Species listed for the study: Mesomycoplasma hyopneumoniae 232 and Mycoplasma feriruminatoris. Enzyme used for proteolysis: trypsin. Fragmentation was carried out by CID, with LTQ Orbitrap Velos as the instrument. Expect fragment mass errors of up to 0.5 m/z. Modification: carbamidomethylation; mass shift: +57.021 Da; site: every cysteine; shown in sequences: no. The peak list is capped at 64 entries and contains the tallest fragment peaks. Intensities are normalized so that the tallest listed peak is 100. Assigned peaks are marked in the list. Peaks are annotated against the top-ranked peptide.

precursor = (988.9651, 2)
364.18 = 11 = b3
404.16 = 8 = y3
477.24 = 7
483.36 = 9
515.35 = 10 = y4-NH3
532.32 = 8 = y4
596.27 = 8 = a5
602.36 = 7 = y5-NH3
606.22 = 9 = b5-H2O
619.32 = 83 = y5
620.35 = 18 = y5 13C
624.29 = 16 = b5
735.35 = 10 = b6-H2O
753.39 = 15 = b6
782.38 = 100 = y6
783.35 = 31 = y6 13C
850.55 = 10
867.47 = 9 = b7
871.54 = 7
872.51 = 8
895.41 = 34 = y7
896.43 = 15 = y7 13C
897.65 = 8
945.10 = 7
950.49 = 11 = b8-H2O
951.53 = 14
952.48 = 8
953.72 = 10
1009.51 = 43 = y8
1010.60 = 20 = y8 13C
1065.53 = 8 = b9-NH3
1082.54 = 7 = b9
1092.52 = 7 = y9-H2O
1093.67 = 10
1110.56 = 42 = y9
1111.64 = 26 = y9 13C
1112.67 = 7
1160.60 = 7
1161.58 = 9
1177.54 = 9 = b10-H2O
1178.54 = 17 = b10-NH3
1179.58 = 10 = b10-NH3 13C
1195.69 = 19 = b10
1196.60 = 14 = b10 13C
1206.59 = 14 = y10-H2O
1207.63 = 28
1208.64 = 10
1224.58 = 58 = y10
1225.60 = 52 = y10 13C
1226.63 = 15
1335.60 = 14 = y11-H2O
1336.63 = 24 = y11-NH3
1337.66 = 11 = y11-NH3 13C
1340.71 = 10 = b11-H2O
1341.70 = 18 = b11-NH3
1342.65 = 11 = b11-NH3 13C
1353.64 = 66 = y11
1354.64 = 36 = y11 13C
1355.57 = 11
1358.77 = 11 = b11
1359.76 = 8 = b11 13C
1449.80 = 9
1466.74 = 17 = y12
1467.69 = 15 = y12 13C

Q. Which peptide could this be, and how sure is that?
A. FTDFLENTNLYSQQEK - 0.99

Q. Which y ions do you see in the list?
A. y3, y4, y5, y6, y7, y8, y9, y10, y11 and y12.

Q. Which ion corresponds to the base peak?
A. m/z 782.38 is identified as y6, representing the last 6 residues (YSQQEK), charge 1+.

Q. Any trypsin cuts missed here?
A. Missed sites: 0.